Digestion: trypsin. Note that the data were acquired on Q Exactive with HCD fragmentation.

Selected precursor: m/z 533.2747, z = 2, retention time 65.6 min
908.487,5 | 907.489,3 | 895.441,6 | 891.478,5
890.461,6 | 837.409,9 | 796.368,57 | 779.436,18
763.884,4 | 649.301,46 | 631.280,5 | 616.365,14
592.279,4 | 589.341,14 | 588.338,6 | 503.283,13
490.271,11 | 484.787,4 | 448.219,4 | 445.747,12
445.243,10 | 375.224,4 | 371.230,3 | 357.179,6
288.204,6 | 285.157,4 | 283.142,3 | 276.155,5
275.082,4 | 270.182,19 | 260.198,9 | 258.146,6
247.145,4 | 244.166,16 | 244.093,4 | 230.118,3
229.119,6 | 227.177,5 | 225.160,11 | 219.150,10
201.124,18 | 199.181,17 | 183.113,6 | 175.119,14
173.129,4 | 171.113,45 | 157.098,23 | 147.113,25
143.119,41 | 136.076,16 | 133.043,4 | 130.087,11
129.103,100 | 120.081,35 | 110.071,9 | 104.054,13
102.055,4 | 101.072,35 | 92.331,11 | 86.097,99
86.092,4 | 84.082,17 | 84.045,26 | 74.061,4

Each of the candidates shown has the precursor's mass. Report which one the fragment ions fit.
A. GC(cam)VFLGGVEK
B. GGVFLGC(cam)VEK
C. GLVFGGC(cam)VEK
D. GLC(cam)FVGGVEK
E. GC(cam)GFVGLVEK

Choice C (GLVFGGC(cam)VEK).

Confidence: secure, 99%
Labelled peaks: 84.045 -> imm E-H2O; 84.082 -> imm K-NH3; 86.097 -> imm L/I; 102.055 -> imm E; 120.081 -> imm F; 129.103 -> y1-H2O+; 130.087 -> y1-NH3+; 133.043 -> imm C(cam); 143.119 -> a2+; 147.113 -> y1+; 171.113 -> b2+; 201.124 -> internal VE-CO; 219.150 -> internal VF-CO; 229.119 -> internal VE; 247.145 -> internal VF; 258.146 -> y2-H2O+; 270.182 -> b3+; 275.082 -> internal GGC(cam); 276.155 -> y2+; 375.224 -> y3+; 448.219 -> y8++; 592.279 -> y5+; 631.280 -> y6-H2O+; 649.301 -> y6+; 796.368 -> y7+; 895.441 -> y8+